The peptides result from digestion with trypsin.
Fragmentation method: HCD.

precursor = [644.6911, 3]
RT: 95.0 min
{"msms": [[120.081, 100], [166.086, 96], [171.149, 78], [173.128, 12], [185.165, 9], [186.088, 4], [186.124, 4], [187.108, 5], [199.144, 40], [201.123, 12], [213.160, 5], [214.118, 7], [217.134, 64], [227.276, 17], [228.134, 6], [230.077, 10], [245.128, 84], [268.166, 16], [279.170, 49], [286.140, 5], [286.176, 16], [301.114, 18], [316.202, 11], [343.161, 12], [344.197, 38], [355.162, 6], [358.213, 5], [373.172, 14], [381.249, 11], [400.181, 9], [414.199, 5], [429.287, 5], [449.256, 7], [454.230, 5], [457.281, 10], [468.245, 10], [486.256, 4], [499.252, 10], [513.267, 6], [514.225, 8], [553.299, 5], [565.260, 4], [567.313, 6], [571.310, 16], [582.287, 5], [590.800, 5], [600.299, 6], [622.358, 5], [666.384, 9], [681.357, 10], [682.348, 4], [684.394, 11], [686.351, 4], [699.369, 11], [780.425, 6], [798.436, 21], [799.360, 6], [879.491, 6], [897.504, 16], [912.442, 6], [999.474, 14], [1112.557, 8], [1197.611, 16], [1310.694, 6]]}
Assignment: VVSIGDINVANDLPFVLF (99%)
Modified residues: none; Formula: C91H142N20O26; Precursor error: +5.7 ppm; Share of listed intensity explained: 83%; Cleavages seen: 10 of 17; Measured neutral mass: 1931.051 Da; Cleavage: one end was not made by the enzyme; Residues whose order the peaks leave open: I4-D6, A10-D12, P14-V16
Peak identities:
120.081: Imm-F
166.086: y(1)+
171.149: a(2)+
173.128: internal SI-CO
185.165: internal VL-CO
186.088: internal AN
186.124: internal NV-CO
187.108: internal VS
199.144: b(2)+
201.123: internal SI
213.160: internal VL
214.118: internal NV
217.134: internal PF-CO
228.134: internal IN
230.077: internal ND
245.128: internal PF
268.166: b(3)-H2O+
279.170: y(2)+
286.140: internal IGD
286.176: b(3)+
301.114: internal AND
343.161: internal DIN
344.197: internal PFV
358.213: internal LPF
373.172: internal SIGD
381.249: b(4)-H2O+
400.181: internal GDIN
414.199: internal ANDL
457.281: internal LPFV
553.299: b(6)-H2O+
571.310: b(6)+
622.358: y(5)+
666.384: b(7)-H2O+
684.394: b(7)+
780.425: b(8)-H2O+
798.436: b(8)+
879.491: b(9)-H2O+
897.504: b(9)+
1197.611: b(12)+
1310.694: b(13)+